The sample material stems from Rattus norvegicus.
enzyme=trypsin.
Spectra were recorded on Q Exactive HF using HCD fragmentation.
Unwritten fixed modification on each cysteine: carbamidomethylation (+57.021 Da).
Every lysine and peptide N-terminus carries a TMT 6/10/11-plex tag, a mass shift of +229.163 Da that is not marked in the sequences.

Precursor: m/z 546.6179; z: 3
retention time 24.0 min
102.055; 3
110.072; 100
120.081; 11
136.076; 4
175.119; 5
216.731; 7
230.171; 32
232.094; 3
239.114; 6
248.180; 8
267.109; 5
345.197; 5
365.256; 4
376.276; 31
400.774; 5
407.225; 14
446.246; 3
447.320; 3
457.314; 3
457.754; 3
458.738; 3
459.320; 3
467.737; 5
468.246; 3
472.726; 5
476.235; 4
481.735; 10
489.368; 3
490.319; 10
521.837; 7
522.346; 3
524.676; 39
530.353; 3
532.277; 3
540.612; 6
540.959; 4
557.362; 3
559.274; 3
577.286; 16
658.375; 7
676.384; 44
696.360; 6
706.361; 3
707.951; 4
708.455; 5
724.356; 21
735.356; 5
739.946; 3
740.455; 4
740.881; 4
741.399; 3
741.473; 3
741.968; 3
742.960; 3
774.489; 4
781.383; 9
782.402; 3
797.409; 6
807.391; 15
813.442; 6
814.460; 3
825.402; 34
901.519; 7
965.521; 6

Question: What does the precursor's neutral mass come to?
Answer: 1636.832 Da = 3 × (m/z − 1.00728).

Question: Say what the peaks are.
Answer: 376.276 is y1+; 490.319 is y2+; 676.384 is y4+; 813.442 is y5+; 407.225 is y5++; 457.754 is y6++; 345.197 is b1+; 476.235 is b2+; 577.286 is b3+; 724.356 is b4+; 825.402 is b5+; 481.735 is b6++; 658.375 is y4-H2O+; 559.274 is b3-H2O+; 807.391 is b5-H2O+; 472.726 is b6-H2O++; 696.360 is a4+; 797.409 is a5+; 540.612 is p-H2O+++; 239.114 is TH internal; 267.109 is HE internal; 102.055 is immonium E; 110.072 is immonium H; 120.081 is immonium F; 230.171 is intact tag

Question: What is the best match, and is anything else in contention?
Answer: DMTFTHEGNK - almost certain, 99%

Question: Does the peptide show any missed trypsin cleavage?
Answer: No missed cleavages.

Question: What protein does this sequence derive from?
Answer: Rap guanine nucleotide exchange factor 4 (Rapgef4, Q9Z1C7), residues 355 to 364.

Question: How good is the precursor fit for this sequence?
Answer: Calculated m/z 546.6168 implies an error of +2.1 ppm.

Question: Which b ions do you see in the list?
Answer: b1, b2, b3, b4, b5 and b6.